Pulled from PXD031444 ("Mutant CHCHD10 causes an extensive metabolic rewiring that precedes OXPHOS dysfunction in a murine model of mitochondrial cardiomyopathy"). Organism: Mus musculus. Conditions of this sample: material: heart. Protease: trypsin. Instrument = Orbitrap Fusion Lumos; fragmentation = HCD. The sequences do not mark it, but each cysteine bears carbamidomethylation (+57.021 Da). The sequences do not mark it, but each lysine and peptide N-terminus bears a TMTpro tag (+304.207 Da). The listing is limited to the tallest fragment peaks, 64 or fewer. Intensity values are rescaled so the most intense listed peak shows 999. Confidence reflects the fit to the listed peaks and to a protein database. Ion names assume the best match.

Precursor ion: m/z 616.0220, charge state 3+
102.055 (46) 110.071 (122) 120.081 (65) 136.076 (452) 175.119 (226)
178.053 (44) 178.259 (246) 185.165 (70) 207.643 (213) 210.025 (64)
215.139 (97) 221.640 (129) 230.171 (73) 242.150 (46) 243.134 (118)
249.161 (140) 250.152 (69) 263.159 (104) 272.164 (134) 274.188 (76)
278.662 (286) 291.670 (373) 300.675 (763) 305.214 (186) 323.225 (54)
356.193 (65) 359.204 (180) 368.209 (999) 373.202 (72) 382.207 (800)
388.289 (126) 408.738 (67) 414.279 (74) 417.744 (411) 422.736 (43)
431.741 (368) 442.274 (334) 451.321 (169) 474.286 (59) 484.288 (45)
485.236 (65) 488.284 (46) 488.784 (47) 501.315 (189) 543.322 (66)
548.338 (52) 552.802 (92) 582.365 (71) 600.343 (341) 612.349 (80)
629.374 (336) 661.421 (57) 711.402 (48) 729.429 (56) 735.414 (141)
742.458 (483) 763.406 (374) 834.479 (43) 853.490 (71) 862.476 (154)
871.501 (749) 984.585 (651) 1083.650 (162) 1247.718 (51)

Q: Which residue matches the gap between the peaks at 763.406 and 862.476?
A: The match is valine (V): gap 99.070, residue mass 99.068.

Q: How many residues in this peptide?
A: 13 residues.

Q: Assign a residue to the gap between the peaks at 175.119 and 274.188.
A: For a gap of 99.069, the match is valine (V), with residue mass 99.068.

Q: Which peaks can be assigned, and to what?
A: 175.12 y1 | 274.19 y2 | 501.32 y4 | 629.37 y5 | 742.46 y6 | 871.50 y7 | 984.59 y8 | 1083.65 y9 | 442.27 b1 | 221.64 b1++ | 543.32 b2 | 272.16 b2++ | 600.34 b3 | 300.68 b3++ | 763.41 b4 | 382.21 b4++ | 862.48 b5 | 431.74 b5++ | 488.28 b6++ | 552.80 b7++ | 484.29 y4-NH3 | 612.35 y5-NH3 | 853.49 y7-H2O | 263.16 b2-H2O++ | 291.67 b3-H2O++ | 373.20 b4-H2O++ | 422.74 b5-H2O++ | 414.28 a1 | 735.41 a4 | 834.48 a5 | 215.14 internal IE-CO | 242.15 internal LQ | 243.13 internal IE | 356.19 internal LQN | 485.24 internal ELQN | 102.06 immonium E | 110.07 immonium H | 136.08 immonium Y | 305.21 tag ion | 488.78 b6++ 13C

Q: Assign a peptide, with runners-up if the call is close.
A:
  HTGYVIELQNIVR (confidence 99%)

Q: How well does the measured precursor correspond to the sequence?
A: The mass error is +0.5 ppm, as the calculated m/z is 616.0217.

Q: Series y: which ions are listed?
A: y1, y2, y4, y5, y6, y7, y8 and y9.

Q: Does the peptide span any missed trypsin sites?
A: The peptide contains none.